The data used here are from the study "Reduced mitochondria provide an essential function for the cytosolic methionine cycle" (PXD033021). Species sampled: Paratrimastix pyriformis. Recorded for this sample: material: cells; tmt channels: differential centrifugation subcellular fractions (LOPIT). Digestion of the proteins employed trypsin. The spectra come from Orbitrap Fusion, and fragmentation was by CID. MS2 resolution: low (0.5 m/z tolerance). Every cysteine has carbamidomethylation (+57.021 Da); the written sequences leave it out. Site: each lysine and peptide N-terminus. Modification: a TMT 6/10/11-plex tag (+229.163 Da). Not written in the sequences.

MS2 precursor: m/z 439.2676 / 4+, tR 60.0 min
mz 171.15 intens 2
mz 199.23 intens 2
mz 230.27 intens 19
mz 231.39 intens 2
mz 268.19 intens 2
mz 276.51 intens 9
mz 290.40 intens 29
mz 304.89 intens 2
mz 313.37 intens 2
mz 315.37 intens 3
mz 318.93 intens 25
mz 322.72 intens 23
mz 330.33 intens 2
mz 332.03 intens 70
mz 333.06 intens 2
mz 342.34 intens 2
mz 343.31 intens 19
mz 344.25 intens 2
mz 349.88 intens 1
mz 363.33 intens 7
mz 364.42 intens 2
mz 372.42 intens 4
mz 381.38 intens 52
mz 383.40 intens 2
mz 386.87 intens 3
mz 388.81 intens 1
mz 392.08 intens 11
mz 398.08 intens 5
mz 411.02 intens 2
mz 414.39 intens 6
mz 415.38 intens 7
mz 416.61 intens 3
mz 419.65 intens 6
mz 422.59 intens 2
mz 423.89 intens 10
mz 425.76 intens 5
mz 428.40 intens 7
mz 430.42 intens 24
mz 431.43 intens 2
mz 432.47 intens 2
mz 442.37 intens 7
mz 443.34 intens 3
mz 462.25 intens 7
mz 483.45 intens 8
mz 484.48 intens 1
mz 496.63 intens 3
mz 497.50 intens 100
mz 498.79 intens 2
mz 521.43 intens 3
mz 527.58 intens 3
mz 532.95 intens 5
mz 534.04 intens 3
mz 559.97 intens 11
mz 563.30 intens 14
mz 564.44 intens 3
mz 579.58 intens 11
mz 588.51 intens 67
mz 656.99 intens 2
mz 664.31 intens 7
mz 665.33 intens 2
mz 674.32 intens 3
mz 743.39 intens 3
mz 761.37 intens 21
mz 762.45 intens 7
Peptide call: LVHGKPTTWTR
Confidence in the match: very strong
Molecular formula: C75[13C]8H134N20[15N]2O19 | Calculated mass: 1753.0405 Da | Precursor error: +0.5 ppm | Bonds covered: 8 of 10 | Source protein: EXPERA domain-containing protein (PAPYR_5629, A0ABQ8UPM5) | Residues: 111-121 | Observed mass: 1753.041 Da | Order not fixed by the main ion series: W9-R11
Peak assignments: b5^2 = 497.50; b5^3 = 332.03; y8^2 = 588.51; y6^2 = 381.38; b3^2 = 290.40; b4^2 = 318.93; y6 = 761.37; b1 = 343.31; y4 = 563.30; y8-H2O^2 or b3 = 579.58; y7^2 = 559.97; y5 = 664.31; y6+i = 762.45; y3 = 462.25; b2 = 442.37; a2 = 414.39; a1 = 315.37; y4+i = 564.44; y5+i = 665.33